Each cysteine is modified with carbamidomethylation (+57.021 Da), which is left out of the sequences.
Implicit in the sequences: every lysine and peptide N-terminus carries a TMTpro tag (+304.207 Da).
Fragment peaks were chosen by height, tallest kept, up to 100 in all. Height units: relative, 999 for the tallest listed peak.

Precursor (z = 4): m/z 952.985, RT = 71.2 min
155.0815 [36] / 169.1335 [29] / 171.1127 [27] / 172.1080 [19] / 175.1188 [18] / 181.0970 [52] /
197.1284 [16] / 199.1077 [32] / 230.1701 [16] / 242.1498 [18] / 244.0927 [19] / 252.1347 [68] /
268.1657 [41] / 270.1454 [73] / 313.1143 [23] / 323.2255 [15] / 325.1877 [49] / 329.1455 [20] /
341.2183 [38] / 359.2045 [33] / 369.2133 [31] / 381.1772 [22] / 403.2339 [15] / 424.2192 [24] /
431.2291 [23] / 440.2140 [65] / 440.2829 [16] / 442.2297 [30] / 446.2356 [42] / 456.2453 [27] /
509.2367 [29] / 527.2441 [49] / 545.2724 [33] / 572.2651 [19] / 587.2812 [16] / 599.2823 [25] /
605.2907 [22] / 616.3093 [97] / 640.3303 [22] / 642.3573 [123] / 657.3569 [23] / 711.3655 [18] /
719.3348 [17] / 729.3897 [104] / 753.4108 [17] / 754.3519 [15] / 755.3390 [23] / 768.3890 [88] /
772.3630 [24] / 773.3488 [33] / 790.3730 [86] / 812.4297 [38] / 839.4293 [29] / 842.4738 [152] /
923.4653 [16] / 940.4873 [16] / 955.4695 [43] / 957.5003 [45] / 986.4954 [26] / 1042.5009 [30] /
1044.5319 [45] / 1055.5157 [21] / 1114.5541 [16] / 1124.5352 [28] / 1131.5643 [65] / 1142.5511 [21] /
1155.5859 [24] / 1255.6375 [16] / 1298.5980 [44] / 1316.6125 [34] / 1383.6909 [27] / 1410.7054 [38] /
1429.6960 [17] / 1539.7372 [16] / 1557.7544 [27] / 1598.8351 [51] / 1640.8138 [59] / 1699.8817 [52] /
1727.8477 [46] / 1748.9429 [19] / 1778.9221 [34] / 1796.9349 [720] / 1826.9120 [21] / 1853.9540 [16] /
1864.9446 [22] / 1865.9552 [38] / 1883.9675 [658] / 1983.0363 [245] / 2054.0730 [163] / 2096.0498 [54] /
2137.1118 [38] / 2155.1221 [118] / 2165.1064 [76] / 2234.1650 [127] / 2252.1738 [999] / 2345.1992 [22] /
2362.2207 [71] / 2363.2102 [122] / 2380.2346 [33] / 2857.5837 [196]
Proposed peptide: SSPGLYNAPVQDSLQPTAVSPTYSSDISPVSPSR
Confidence in the match: probable, 90%
Not ruled out: none close
PTMs: only the fixed ones; Formula: C160[13C]7H263N41[15N]2O58; Calculated mass: 3807.9128 Da; Explained intensity: 9%; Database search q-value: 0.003; Source protein: Synaptopodin (Synpo, Q9Z327); Position in protein: 865-898; Observed mass: 3807.911 Da
Marked peaks:
175.12,y1 +R
359.20,y3 +PS
446.24,y4 +S
642.36,y6 +PV
729.39,y7 +S
842.47,y8 +I
957.50,y9 +D
1044.53,y10 +S
1131.56,y11 +S

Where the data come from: The material is from Rattus norvegicus. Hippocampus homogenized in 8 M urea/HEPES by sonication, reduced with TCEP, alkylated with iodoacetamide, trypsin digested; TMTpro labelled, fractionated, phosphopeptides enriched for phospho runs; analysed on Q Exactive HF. Digest: trypsin. Mass spectrometer used: Q Exactive HF.